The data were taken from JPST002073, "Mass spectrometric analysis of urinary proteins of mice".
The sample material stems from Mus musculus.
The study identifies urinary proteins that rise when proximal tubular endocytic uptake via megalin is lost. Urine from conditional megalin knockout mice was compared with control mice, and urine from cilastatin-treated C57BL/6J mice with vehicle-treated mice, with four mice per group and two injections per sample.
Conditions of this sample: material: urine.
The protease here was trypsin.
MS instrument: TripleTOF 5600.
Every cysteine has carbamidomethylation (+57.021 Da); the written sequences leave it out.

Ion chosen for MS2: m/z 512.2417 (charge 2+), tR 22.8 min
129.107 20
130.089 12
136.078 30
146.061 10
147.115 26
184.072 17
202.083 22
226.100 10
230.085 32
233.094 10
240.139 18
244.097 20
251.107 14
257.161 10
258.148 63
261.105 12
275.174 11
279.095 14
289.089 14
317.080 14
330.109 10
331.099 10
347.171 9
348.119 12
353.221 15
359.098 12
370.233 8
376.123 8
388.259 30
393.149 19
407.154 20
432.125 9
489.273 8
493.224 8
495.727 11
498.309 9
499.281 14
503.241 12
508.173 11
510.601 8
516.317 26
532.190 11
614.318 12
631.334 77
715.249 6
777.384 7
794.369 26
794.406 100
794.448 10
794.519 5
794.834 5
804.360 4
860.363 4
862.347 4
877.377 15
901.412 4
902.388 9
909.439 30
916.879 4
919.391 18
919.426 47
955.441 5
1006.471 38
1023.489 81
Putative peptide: NDYDQLQK (99%)
Mods: none
Elemental formula: C43H66N12O17
Calculated mass: 1022.4669 Da
Precursor error: +1.9 ppm
Explained intensity: 47%
Bonds covered: 7 of 7
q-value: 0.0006
Organism: Mus musculus
Residues whose order the peaks leave open: none
Peak assignments: y1 (147.115), y2 (275.174), y3 (388.259), y4 (516.317), y6 (794.406), y7 (909.439), b3 (393.149), b4 (508.173), b7 (877.377), y1-NH3 (130.089), y2-H2O (257.161), y2-NH3 (258.148), y4-H2O (498.309), y5-NH3 (614.318), y6-NH3 (777.384), b3-NH3 (376.123), a2 (202.083), prec-H2O++ (503.241), prec (1023.489), int. DQ (244.097), imm. Y (136.078)